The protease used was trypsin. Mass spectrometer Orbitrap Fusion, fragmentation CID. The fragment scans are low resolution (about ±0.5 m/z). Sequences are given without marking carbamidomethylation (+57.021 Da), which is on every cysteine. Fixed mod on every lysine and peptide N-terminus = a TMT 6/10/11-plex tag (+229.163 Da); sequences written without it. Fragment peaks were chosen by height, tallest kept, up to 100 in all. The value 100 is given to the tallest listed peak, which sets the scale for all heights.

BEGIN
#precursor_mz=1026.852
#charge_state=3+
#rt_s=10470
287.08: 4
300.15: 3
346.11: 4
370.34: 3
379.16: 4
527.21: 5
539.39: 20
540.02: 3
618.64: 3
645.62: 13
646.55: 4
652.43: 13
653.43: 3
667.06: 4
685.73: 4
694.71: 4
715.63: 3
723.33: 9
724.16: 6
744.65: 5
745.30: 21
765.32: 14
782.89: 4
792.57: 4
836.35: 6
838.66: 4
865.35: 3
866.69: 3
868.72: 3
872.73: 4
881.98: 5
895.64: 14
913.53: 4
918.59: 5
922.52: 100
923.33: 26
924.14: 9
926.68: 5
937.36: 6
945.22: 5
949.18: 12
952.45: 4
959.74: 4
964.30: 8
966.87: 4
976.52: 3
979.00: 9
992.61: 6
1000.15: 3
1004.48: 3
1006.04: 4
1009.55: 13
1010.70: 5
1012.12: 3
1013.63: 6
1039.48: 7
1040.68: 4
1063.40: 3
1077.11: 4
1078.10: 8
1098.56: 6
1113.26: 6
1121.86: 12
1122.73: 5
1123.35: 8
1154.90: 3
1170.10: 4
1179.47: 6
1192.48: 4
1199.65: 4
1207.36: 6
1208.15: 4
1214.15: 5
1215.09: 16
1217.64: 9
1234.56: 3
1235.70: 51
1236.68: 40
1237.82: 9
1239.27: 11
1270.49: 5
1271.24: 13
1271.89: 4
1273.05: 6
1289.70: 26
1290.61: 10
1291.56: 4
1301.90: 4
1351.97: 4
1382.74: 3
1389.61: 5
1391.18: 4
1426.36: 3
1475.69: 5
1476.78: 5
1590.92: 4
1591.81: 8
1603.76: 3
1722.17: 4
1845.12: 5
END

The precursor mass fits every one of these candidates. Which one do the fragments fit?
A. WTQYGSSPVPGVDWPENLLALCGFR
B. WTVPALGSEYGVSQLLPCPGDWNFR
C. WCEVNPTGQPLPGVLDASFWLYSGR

Candidate A. Matched b and y ions per candidate: 20 for A, 2 for B and 2 for C.

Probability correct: 99%
Interpreted peaks: y3 (379.16) | y4 (539.39) | y11^2 or b3 (645.62) | y5 (652.43) | y5 iso1 (653.43) | y6 (723.33) | b12^2 (745.30) | b14^2 (895.64) | y16^2 (922.52) | b6 (952.45) | b7 (1039.48) | b7 iso1 (1040.68) | b18^2 (1121.86) | b20^2 (1214.15) | y22^2 or b9-18 (1217.64) | b9 (1235.70) | b9 iso1 (1236.68) | y11 (1289.70) | y11 iso1 (1290.61) | y12 (1475.69) | y12 iso1 (1476.78) | y13 (1590.92) | b13 (1603.76)